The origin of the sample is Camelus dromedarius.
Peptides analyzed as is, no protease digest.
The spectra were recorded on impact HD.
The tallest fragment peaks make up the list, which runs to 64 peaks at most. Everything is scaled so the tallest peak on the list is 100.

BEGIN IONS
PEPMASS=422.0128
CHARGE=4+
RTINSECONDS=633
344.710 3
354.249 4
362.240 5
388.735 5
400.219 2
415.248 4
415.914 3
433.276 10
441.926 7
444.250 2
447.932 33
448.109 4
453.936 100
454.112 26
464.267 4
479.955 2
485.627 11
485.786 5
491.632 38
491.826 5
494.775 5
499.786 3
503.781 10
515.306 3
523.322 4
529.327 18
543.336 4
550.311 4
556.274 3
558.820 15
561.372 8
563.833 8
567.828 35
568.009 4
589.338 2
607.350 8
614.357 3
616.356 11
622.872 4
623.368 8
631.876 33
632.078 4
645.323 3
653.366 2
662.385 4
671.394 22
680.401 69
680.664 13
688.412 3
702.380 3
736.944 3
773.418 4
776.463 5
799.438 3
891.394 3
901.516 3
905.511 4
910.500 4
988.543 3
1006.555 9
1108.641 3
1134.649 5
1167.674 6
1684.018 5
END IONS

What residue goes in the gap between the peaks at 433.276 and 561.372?
The spacing of 128.096 matches lysine (K), whose residue mass is 128.095.

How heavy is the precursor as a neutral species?
The expression (m/z − 1.00728) × 4 evaluates to 1684.022 Da.

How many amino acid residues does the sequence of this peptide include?
15 amino acid residues.

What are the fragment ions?
  362.240 y_3 +KSK
  433.276 y_4 +A
  561.372 y_5 +K
  776.463 y_7 +SQ
  388.735 y_7^2+
  905.511 y_8 +E
  1006.555 y_9 +T
  503.781 y_9^2+
  1134.649 y_10 +K
  567.828 y_10^2+
  631.876 y_11^2+ +K
  680.401 y_12^2+ +P
  453.936 y_12^3+
  736.944 y_13^2+ +L
  491.632 y_13^3+
  529.327 y_14^3+ +L
  444.250 y_8-H2O^2+
  988.543 y_9-H2O
  494.775 y_9-H2O^2+
  558.820 y_10-H2O^2+
  622.872 y_11-H2O^2+
  623.368 y_11-NH3^2+
  354.249 internal PKK

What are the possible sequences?
- VLLPKKTESQKAKSK, 0.99